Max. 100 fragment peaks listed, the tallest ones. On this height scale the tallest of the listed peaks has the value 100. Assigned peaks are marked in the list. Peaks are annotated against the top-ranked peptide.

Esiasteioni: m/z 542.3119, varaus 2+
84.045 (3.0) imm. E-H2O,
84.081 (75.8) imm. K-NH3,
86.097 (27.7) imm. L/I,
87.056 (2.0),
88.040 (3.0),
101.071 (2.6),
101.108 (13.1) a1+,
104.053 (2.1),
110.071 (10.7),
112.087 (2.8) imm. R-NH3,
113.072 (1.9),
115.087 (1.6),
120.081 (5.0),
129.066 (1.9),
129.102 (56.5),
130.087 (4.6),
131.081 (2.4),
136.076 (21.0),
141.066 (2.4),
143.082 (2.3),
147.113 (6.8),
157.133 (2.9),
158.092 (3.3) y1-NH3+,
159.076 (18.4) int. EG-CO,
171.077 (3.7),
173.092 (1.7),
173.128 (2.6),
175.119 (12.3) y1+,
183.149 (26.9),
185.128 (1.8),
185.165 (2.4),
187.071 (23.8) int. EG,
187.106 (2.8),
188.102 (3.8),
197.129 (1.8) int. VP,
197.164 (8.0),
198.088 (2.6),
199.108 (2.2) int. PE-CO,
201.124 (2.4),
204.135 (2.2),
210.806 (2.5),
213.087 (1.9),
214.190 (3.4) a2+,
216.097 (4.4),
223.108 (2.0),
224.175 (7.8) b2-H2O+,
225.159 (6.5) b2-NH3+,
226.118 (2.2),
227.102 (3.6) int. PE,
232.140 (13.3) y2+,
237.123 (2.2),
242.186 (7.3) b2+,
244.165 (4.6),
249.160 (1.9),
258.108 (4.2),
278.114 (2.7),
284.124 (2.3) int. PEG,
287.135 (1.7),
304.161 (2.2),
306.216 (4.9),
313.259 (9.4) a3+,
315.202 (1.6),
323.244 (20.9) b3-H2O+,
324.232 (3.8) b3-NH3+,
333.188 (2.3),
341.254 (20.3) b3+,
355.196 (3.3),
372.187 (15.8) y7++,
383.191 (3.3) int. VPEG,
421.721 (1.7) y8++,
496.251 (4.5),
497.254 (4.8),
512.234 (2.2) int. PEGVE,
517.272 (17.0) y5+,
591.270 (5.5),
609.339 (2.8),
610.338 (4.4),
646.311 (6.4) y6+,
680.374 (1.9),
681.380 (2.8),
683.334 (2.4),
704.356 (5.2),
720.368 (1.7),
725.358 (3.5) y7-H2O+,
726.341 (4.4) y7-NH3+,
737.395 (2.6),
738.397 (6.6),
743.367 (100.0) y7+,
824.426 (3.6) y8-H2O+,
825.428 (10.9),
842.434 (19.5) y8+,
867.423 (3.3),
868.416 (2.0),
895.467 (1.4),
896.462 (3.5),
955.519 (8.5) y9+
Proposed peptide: KLVPEGVEGR
Estimated confidence: high
PTMs: none
Monoisotopic mass: 1082.6084 Da
Precursor error: +0.8 ppm
Explained intensity: 61%
Bond coverage: 7 of 9
Measured neutral mass: 1082.609 Da
Residues whose order the peaks leave open: G6-E8

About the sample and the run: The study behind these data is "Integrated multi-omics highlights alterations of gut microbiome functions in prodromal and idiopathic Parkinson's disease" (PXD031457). Sample conditions: organism: human gut metagenome; material: feces. The enzyme used for digestion was trypsin. Instrument for these spectra: Q Exactive HF.